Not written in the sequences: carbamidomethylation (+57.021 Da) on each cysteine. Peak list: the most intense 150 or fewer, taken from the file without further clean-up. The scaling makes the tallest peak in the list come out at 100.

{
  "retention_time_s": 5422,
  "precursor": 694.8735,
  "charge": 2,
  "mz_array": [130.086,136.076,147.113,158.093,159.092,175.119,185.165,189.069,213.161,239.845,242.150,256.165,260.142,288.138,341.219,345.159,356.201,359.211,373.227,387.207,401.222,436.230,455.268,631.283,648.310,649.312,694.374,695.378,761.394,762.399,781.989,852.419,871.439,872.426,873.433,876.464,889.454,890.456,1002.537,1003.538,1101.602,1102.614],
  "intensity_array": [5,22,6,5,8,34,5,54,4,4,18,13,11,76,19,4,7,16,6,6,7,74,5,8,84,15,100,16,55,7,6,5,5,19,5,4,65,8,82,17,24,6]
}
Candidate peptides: {"MGVVLQLPDGGFR": "99%"}
Mods: none
Elemental formula: C62H101N17O17S
Mass error: +3.1 ppm
From protein: Calcium-transporting ATPase (KK1_009627, A0A151TTM3)
Position in protein: 561-573
Species: Cajanus cajan
Precursor neutral mass: 1387.732 Da
Annotated peaks: 175.119: y1 +R, 436.230: y4 +GGF, 648.310: y6 +PD, 761.394: y7 +L, 889.454: y8 +Q, 1002.537: y9 +L, 1101.602: y10 +V, 189.069: b2 +MG, 288.138: b3 +V, 387.207: b4 +V, 158.093: y1-NH3, 631.283: y6-NH3, 871.439: y8-H2O, 872.426: y8-NH3, 260.142: a3, 359.211: a4, 185.165: int VL-CO, 213.161: int VL, 242.150: int LQ, 256.165: int GVV, 341.219: int VLQ, 649.312: y6 M+1, 762.399: y7 M+1, 873.433: y8-NH3 M+1, 890.456: y8 M+1, 1003.538: y9 M+1, 1102.614: y10 M+1

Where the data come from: In terms of species, the sample is from Cajanus cajan. The sample: material: leaf. Digested with trypsin. Run on Q Exactive HF.